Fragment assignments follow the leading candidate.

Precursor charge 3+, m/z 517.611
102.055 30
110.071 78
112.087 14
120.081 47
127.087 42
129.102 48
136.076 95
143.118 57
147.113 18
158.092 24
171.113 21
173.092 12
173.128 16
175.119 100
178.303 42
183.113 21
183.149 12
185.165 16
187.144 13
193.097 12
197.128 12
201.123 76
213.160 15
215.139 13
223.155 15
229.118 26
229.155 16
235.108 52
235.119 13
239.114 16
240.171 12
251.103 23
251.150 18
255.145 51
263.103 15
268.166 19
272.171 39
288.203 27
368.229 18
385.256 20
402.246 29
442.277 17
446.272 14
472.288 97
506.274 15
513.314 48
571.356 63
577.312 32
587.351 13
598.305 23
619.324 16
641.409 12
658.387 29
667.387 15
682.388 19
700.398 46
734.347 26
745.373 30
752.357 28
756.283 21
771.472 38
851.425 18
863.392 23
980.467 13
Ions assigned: y1 +R = 175.119 | y2 +P = 272.171 | y3 +L = 385.256 | y4 +S = 472.288 | y5 +V = 571.356 | y6 +E = 700.398 | b6 = 752.357 | b7 +V = 851.425 | b8 +E = 980.467 | y1-NH3 = 158.092 | y2-NH3 = 255.145 | y3-NH3 = 368.229 | y6-H2O = 682.388 | b6-H2O = 734.347 | imm(E) = 102.055 | imm(H) = 110.071 | imm(R-NH3) = 112.087
Best hit: KLHEDEVEVSLPR [very high]
Theoretical neutral mass: 1549.8100 Da
Cleavages seen: 7 of 12
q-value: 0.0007
Protein match: Serpin domain-containing protein (O3P69_015334, A0AAW0T4Z8)
Protein positions: 334-346
Organism: Scylla paramamosain
Stretches of unproven order: K1-E6

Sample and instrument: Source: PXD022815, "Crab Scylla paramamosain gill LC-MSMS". The sample material stems from Scylla paramamosain. The digest was prepared with trypsin. How were the spectra acquired? On Orbitrap Fusion Lumos, using HCD.